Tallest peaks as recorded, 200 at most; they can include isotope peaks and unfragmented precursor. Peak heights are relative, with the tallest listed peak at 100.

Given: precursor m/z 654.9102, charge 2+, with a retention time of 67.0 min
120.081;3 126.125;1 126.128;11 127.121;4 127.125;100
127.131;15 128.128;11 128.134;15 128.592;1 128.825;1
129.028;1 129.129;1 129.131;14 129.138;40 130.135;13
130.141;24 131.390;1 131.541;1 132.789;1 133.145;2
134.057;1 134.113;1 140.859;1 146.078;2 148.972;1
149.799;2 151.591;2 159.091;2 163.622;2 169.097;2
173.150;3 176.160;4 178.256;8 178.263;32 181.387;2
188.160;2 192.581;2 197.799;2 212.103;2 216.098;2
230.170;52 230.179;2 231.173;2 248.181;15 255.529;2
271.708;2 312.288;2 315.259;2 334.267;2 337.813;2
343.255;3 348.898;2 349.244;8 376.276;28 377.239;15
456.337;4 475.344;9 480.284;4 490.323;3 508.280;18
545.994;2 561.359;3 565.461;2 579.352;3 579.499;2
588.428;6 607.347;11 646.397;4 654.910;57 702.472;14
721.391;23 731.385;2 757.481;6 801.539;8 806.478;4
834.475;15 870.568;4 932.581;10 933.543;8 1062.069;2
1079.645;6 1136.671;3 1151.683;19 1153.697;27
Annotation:
ion	m/z
y1	376.276
y2	475.344
y3	588.428
y4	702.472
y5	801.539
y6	932.581
b1	377.239
b2	508.280
b3	607.347
b4	721.391
b5	834.475
b6	933.543
a1	349.244
a2	480.284
a3	579.352
a5	806.478
prec-NH3^2	646.397
prec^2	654.910
Imm-F	120.081
intact tag	230.170
reporter	126.125
reporter	126.128
reporter	127.121
reporter	127.125
reporter	127.131
reporter	128.128
reporter	128.134
reporter	129.129
reporter	129.131
reporter	129.138
reporter	130.135
reporter	130.141
intact tag 13C	231.173
What it could be:
* [TMT6plex]-FMVNLVK[TMT6plex] (almost certain)
PTMs: a TMT 6/10/11-plex tag on the N-terminus and a TMT 6/10/11-plex tag on K7 | Theoretical neutral mass: 1307.8041 Da | Mass error: +1.3 ppm | Backbone bonds with an ion: 6 of 6

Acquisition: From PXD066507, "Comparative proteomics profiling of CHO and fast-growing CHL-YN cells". The specimen is from Cricetulus griseus. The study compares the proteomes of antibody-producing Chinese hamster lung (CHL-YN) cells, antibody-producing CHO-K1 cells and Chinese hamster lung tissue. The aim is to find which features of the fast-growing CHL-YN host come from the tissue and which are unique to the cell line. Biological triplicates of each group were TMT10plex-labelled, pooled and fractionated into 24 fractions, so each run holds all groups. The sample: tmt channels: CHO-K1-IgG cells, CHL-YN-IgG cells, lung tissue (triplicates); fraction: 23. For digestion, trypsin was used. The instrument in this experiment was Orbitrap Fusion Lumos; ions were fragmented by HCD.